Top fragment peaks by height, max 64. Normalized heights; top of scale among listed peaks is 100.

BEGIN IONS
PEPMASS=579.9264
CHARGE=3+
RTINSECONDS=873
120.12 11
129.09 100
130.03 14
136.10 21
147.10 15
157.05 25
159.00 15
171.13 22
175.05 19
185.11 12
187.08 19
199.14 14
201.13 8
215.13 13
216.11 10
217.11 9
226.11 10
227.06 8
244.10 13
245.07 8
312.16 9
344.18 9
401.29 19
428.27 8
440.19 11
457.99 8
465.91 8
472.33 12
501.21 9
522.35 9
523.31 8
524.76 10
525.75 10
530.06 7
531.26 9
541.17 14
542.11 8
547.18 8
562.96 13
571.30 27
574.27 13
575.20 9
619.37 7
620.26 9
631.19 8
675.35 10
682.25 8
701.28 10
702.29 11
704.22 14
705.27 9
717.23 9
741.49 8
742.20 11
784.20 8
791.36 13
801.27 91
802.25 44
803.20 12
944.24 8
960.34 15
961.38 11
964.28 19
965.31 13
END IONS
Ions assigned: 175.05 = y1 +R, 312.16 = y2 +H, 440.19 = y3 +Q, 541.17 = y4 +T, 704.22 = y5 +Y, 801.27 = y6 +P, 401.29 = y6++, 964.28 = y7 +Y, 562.96 = y8++ +C(cam), 742.20 = y11++ +DEN, 791.36 = y12++ +V, 784.20 = y6-NH3, 129.09 = a2, 157.05 = b2 or y1-H2O, 136.10 = imm(Y), 802.25 = y6 iso1, 965.31 = y7 iso1
Possible peptides: {"GVVDENC(cam)YPYTQHR": "99%"}
Mods: carbamidomethylation on C7; Molecular formula: C74H108N22O25S; Calculated mass: 1736.7577 Da; Precursor error: -0.2 ppm; Cleavages seen: 10 of 13; Protein: RE01730p (Swim, Q7JWQ7); Residues: 269-282; Measured neutral mass: 1736.757 Da; Order not fixed by the main ion series: G1-V2, D4-N6

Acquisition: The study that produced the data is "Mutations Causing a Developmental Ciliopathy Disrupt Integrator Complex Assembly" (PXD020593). The study covers Drosophila melanogaster and Homo sapiens. Recorded for this sample: strain: S2. Enzyme used for proteolysis: trypsin. Acquisition instrument: Orbitrap Fusion. MS2 resolution: low (0.5 m/z tolerance).